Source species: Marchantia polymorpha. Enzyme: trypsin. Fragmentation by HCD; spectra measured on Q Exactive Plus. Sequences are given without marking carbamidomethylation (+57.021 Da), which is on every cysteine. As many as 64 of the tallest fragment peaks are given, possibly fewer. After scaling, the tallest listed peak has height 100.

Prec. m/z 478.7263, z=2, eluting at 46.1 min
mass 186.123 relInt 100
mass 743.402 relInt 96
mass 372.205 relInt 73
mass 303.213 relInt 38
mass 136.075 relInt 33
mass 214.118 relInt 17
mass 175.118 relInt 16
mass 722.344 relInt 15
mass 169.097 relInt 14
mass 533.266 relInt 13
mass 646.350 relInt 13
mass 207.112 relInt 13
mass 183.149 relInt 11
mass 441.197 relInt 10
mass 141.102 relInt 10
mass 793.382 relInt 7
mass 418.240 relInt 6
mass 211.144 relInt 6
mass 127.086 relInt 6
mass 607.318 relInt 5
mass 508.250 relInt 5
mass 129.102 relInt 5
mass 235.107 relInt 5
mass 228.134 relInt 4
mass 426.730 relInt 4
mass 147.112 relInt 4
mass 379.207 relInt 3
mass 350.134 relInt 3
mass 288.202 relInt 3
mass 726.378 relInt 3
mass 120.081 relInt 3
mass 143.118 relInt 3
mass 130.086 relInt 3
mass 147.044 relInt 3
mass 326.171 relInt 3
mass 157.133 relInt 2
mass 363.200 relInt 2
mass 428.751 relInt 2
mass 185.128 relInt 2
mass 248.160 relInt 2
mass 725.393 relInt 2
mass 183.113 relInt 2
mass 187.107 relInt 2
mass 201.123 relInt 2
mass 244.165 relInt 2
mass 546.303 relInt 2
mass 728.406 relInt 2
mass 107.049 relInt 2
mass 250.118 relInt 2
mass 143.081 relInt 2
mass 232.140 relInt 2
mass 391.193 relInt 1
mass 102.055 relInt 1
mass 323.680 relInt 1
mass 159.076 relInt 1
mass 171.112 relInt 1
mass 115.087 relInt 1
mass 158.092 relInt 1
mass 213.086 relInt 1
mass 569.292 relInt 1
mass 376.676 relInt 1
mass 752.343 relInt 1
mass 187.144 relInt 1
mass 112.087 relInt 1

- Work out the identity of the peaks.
  y1 +R = 175.118, y2 +G = 232.140, y3 +F = 379.207, y4 +E = 508.250, y5 +V = 607.318, y6 +D = 722.344, y7 +A = 793.382, b2 +YA = 235.107, b3 +D = 350.134, y1-NH3 = 158.092, a2 = 207.112, immonium E = 102.055, immonium R-NH3 = 112.087, immonium F = 120.081, immonium Y = 136.075

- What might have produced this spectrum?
  YADVEFGR
Estimated confidence: 0.99

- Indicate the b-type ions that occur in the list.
  b2 and b3.

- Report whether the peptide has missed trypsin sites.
  None.

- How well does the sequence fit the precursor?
  The expected m/z is 478.7272, making the error -2.0 ppm.

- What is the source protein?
  alpha,alpha-trehalose-phosphate synthase (UDP-forming) (AXG93_4295s1380, A0A176WC08), residues 816 to 823; it is shared, with other genes numbering 1.